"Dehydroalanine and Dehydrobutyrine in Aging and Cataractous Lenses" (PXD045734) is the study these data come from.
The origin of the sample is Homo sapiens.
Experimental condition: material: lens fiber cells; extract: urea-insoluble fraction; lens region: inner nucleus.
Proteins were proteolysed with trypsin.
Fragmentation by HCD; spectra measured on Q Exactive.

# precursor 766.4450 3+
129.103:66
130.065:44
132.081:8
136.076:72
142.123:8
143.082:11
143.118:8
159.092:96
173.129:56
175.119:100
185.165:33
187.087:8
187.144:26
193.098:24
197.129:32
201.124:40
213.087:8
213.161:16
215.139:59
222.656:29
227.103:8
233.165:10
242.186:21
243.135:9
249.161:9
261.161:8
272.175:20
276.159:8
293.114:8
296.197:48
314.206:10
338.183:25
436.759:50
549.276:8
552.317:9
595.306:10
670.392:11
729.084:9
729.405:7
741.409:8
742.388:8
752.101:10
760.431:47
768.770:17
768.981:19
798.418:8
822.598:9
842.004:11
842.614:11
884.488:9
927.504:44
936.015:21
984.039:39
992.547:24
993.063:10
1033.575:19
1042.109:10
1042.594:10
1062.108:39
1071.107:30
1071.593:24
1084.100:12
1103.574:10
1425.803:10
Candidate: LTVLSEERAALLELWELRR (90%)
Modified residues: none | Formula: C103H173N29O30 | Calculated mass: 2296.2903 Da | Mass error: +9.9 ppm | Cleavages seen: 7 of 18 | Residues the ladder does not order: L1-T2, S5-E13, L14-E16
Peak identities:
129.103:66 "?"
130.065:44 "?"
132.081:8 "?"
136.076:72 "?"
142.123:8 "?"
143.082:11 "internal AA"
143.118:8 "?"
159.092:96 "Imm-W"
173.129:56 "internal TV-CO"
175.119:100 "y1"
185.165:33 "internal VL-CO"
187.087:8 "?"
187.144:26 "a2"
193.098:24 "?"
197.129:32 "b2-H2O"
201.124:40 "internal TV"
213.087:8 "?"
213.161:16 "internal VL"
215.139:59 "b2"
222.656:29 "y3++"
227.103:8 "?"
233.165:10 "?"
242.186:21 "?"
243.135:9 "internal LE"
249.161:9 "?"
261.161:8 "?"
272.175:20 "?"
276.159:8 "?"
293.114:8 "?"
296.197:48 "b3-H2O"
314.206:10 "b3"
338.183:25 "?"
436.759:50 "y6++"
549.276:8 "?"
552.317:9 "?"
595.306:10 "?"
670.392:11 "?"
729.084:9 "?"
729.405:7 "?"
741.409:8 "y5-H2O"
742.388:8 "y5-NH3"
752.101:10 "?"
760.431:47 "precursor-H2O+++"
768.770:17 "?"
768.981:19 "?"
798.418:8 "?"
822.598:9 "?"
842.004:11 "?"
842.614:11 "?"
884.488:9 "?"
927.504:44 "b16++"
936.015:21 "y15++"
984.039:39 "b17++"
992.547:24 "y16++"
993.063:10 "?"
1033.575:19 "y17-NH3++"
1042.109:10 "?"
1042.594:10 "?"
1062.108:39 "b18++"
1071.107:30 "?"
1071.593:24 "?"
1084.100:12 "y18-NH3++"
1103.574:10 "?"
1425.803:10 "b13"